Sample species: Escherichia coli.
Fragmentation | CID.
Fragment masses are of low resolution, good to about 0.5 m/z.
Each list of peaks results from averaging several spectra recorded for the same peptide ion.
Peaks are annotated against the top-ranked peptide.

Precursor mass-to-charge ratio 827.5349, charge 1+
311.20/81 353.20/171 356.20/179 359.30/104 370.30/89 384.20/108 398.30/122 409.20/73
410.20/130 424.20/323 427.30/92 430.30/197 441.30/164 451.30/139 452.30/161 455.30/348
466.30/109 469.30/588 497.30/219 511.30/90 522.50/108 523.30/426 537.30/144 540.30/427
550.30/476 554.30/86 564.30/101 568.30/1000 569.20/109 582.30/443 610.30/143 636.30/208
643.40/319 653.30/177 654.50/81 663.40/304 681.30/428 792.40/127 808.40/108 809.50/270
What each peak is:
359.30	y3
370.30	a5
398.30	b5
430.30	y4
441.30	a6
451.30	b6-H2O
469.30	b6
540.30	a7
550.30	b7-H2O
568.30	b7
569.20	b7 iso1
643.40	y7
663.40	b8-H2O
681.30	b8
809.50	precursor-H2O
Best candidate: LAGGVAVIK
Confidence: 99%
Alternatives: -
Elemental formula: C38H70N10O10; Monoisotopic mass: 826.5276 Da; Share of listed intensity explained: 53%; Backbone bonds with an ion: 5 of 8; Protein match: Chaperonin GroEL (groEL, P0A6F5); Species: Escherichia coli